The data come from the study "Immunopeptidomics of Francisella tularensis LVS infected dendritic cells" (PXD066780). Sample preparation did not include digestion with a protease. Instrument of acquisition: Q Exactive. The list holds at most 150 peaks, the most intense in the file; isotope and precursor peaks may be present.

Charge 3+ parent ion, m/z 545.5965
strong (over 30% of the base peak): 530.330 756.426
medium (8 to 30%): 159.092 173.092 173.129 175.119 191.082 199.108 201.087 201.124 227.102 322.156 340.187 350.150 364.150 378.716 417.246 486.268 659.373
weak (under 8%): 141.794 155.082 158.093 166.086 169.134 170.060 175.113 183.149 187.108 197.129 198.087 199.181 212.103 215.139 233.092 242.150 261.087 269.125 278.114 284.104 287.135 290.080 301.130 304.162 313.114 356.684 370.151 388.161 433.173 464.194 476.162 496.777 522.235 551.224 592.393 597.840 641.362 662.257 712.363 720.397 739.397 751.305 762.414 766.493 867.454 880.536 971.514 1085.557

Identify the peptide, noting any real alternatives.
AEYWNSQPEILER
Match probability: 0.99
Other possibilities: none found

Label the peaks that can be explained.
756.426 [y6]; 530.330 [y4]; 659.373 [y5]; 173.092 [a2]; 417.246 [y3]; 201.087 [b2]; 159.092 [imm. W]; 175.119 [y1]; 227.102 [int. PE]; 199.108 [int. PE-CO]; 322.156 [int. YW-CO]; 364.150 [b3]; 378.716 [y6++]; 350.150 [int. YW]; 340.187 [int. PEI]; 971.514 [y8]; 1085.557 [y9]; 301.130 [int. WN]; 739.397 [y6-NH3]; 641.362 [y5-H2O]; 867.454 [y7-NH3]; 464.194 [int. YWN]; 551.224 [int. YWNS]; 751.305 [b6]; 304.162 [y2]; 287.135 [y2-NH3]; 388.161 [int. WNS]; 370.151 [int. WNS-H2O]; 158.093 [y1-NH3]

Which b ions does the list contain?
b2, b3 and b6.

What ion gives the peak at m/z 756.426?
That's y6 at m/z 756.426, in other words the last 6 residues (PEILER), charge 1+.

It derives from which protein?
H-2 class II histocompatibility antigen, A-D beta chain (H2-Ab1, P01921, Mus musculus), residues 85 to 97 (other genes whose proteins hold it: 5).

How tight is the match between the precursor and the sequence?
The theoretical value, m/z 545.5985, yields a relative error of -3.6 ppm.